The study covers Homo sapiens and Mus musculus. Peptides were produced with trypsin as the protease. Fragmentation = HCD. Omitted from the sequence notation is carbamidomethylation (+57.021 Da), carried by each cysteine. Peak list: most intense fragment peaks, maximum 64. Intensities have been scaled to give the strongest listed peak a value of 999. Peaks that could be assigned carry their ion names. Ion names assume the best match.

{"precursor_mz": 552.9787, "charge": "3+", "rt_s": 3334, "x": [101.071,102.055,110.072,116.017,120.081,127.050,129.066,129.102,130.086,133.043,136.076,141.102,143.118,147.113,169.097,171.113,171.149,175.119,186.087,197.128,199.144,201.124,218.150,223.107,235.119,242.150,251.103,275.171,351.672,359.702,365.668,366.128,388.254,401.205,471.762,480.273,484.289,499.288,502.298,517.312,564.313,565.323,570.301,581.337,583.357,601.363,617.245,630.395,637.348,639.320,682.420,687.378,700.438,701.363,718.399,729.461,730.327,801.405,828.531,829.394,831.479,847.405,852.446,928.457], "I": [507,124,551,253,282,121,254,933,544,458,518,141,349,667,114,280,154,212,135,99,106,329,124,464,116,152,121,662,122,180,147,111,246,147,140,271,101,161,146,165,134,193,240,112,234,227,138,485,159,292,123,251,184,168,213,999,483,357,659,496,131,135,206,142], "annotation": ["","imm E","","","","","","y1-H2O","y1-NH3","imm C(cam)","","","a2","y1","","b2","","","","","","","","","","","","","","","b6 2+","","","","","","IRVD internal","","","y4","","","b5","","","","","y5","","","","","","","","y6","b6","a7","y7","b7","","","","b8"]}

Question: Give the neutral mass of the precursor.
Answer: 1655.914 Da, the result of (m/z minus 1.00728) times 3.

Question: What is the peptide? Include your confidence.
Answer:
- IGRNECVVVIRVDK (confident, 99%)

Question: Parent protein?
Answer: Eukaryotic translation initiation factor 2 subunit 1 (EIF2S1, P05198, Homo sapiens), residues 65 to 78; it is shared, with other genes numbering 1.

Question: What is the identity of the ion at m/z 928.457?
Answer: That's b8 at m/z 928.457, in other words the first 8 residues (IGRNECVV), charge 1+.

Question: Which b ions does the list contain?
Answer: b2, b5, b6, b7 and b8.

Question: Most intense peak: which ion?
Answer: m/z 729.461 is y6: the last 6 residues (VIRVDK), charge 1+.